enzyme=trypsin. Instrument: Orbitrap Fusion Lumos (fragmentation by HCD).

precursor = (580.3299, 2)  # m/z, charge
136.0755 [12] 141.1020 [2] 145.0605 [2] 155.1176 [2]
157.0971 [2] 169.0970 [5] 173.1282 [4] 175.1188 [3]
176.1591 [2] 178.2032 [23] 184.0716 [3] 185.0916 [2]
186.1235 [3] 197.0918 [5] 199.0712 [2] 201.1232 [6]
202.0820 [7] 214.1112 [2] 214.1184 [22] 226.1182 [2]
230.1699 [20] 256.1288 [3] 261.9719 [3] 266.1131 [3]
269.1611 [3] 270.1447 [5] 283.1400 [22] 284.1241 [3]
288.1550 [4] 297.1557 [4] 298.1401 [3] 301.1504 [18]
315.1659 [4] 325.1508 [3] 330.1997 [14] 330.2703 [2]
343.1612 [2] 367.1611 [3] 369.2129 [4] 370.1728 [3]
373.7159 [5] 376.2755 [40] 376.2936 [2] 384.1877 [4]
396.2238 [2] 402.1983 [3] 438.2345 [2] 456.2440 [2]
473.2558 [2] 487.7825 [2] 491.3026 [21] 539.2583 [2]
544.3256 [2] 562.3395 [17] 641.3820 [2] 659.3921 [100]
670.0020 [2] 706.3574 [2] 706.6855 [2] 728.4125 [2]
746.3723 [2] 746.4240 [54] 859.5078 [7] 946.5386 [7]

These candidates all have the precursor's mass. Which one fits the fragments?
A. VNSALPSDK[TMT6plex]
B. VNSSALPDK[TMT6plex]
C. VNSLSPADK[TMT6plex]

C, sequence VNSLSPADK[TMT6plex]. b and y ions that find a matching peak: 6 for A, 6 for B and 11 for C.

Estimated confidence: 0.99
Assigned peaks:
- int PA-CO, 141.1020
- int SP-CO, 157.0971
- int PA, 169.0970
- int SL-CO, 173.1282
- int NS-H2O, 184.0716
- int SP, 185.0916
- a2, 186.1235
- b2-NH3, 197.0918
- int SL, 201.1232
- int NS, 202.0820
- b2, 214.1184
- cleaved tag, 230.1699
- int SPA, 256.1288
- int SLS-H2O, 270.1447
- b3-H2O, 283.1400
- b3-NH3, 284.1241
- int SLS, 288.1550
- int NSL-H2O, 297.1557
- b3, 301.1504
- int NSL, 315.1659
- y4++, 330.1997
- int LSPA, 369.2129
- y5++, 373.7159
- y1, 376.2755
- b4-H2O, 396.2238
- int NSLS, 402.1983
- y2, 491.3026
- y3-H2O, 544.3256
- y3, 562.3395
- y4-H2O, 641.3820
- y4, 659.3921
- y5-H2O, 728.4125
- y5, 746.4240
- y6, 859.5078
- y7, 946.5386